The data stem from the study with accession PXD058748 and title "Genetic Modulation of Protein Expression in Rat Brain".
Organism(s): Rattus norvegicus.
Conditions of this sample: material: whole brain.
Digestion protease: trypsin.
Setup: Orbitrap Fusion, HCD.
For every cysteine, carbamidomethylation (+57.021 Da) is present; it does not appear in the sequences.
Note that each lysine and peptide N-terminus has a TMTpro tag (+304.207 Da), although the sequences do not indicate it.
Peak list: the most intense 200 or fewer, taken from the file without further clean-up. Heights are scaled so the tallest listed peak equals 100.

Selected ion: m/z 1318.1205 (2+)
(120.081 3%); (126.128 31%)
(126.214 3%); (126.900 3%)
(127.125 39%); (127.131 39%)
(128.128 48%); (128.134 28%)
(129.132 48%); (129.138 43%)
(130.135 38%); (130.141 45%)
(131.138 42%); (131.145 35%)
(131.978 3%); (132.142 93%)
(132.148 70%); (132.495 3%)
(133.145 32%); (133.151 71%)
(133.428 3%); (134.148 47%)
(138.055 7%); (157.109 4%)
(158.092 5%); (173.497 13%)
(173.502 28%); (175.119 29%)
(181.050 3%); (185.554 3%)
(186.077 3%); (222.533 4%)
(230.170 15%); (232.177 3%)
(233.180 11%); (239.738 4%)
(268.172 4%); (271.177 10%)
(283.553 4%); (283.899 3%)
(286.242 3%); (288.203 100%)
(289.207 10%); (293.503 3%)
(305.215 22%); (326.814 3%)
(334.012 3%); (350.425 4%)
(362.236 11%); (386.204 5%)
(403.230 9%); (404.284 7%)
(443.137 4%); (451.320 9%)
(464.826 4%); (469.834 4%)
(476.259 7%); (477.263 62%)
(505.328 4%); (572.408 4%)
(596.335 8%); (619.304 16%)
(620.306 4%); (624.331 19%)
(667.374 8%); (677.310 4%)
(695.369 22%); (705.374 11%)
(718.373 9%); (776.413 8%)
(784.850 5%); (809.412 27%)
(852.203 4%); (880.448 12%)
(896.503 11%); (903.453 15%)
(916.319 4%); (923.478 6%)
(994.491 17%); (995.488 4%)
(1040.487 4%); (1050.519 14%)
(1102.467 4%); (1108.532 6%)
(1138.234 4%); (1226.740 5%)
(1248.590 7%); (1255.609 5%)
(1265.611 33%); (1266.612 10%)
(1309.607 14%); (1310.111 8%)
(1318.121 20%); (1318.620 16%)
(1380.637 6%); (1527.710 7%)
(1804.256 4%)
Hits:
1. GDFANANNFDNTFGQVSEDLR (0.99)
Modified residues: only the fixed ones
Calculated monoisotopic mass: 2634.2271 Da
Mass error: -0.3 ppm
Share of listed intensity explained: 84%
Protein match: Fibrinogen alpha chain (Fga, P06399)
Position in protein: 116-136
Taxon: Rattus norvegicus
Matched peaks: immonium F = 120.081, reporter = 126.128, reporter = 127.125, reporter = 127.131, reporter = 128.128, reporter = 128.134, reporter = 129.132, reporter = 129.138, reporter = 130.135, reporter = 130.141, reporter = 131.138, reporter = 131.145, reporter = 132.142, reporter = 132.148, reporter = 133.145, reporter = 133.151, reporter = 134.148, y1-H2O = 157.109, y1-NH3 = 158.092, y1 = 175.119, y2-NH3 = 271.177, y2 = 288.203, y2 M+1 = 289.207, tag ion = 305.215, b1 = 362.236, y3-NH3 = 386.204, y3 = 403.230, b2 = 477.263, a3 = 596.335, y5 = 619.304, y5 M+1 = 620.306, b3 = 624.331, a4 = 667.374, b4 = 695.369, y6 = 718.373, b5 = 809.412, b6 = 880.448, y8 = 903.453, b7 = 994.491, b7 M+1 = 995.488, y9 = 1050.519, b8 = 1108.532, y11-NH3 = 1248.590, b9 = 1255.609, y11 = 1265.611, y11 M+1 = 1266.612, precursor-NH3^2+ = 1309.607, precursor-NH3^2+ M+1 = 1310.111, precursor^2+ = 1318.121, precursor^2+ M+1 = 1318.620, y12 = 1380.637, y13 = 1527.710